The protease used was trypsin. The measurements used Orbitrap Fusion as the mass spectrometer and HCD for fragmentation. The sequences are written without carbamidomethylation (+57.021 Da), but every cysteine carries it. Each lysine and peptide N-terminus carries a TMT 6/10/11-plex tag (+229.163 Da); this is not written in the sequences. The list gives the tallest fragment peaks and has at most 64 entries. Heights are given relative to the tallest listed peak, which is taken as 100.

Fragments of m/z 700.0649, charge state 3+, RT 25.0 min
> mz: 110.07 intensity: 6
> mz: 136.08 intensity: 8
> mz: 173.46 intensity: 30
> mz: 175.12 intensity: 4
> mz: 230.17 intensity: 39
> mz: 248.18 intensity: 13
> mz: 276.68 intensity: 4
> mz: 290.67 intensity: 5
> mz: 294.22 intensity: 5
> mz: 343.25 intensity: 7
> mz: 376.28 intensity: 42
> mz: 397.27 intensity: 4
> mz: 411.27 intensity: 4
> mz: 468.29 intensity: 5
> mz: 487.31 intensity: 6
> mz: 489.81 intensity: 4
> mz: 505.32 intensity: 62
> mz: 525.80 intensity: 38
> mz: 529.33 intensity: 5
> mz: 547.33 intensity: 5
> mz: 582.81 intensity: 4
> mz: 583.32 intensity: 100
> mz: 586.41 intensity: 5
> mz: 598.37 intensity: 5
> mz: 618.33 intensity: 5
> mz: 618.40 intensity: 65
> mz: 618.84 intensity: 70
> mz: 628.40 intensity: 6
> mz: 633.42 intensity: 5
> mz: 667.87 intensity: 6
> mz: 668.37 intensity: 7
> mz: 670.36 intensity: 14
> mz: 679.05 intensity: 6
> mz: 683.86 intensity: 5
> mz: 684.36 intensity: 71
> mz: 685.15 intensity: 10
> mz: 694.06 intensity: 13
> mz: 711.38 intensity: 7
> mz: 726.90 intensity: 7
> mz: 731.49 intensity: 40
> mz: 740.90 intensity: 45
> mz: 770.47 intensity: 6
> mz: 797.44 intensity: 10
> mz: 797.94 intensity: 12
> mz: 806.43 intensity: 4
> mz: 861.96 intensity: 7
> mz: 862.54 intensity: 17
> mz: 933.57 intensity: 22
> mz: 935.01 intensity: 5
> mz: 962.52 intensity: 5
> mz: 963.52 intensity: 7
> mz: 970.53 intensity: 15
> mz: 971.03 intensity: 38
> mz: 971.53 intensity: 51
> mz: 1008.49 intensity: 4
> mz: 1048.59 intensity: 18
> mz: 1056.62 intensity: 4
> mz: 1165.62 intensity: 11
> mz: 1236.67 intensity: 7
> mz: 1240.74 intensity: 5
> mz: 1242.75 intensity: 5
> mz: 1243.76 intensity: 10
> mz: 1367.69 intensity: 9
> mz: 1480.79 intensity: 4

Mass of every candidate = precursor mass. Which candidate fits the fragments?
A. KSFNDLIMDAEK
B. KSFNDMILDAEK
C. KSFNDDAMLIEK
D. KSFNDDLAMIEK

Chosen: C (KSFNDDAMLIEK). For the b and y ions, the match counts are 9 for A, 9 for B, 21 for C and 15 for D.

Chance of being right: 99%
Ion assignments:
- 230.17: cleaved tag
- 294.22: b1 2+
- 376.28: y1
- 411.27: b3 2+
- 468.29: b4 2+
- 487.31: y2-H2O
- 505.32: y2
- 525.80: b5 2+
- 583.32: b6 2+
- 618.40: y3
- 618.84: b7 2+
- 684.36: b8 2+
- 694.06: prec-H2O 3+
- 731.49: y4
- 740.90: b9 2+
- 797.44: b10 2+
- 797.94: b10 2+ M+1
- 861.96: b11 2+
- 862.54: y5
- 933.57: y6
- 1048.59: y7
- 1165.62: b6
- 1236.67: b7
- 1367.69: b8
- 1480.79: b9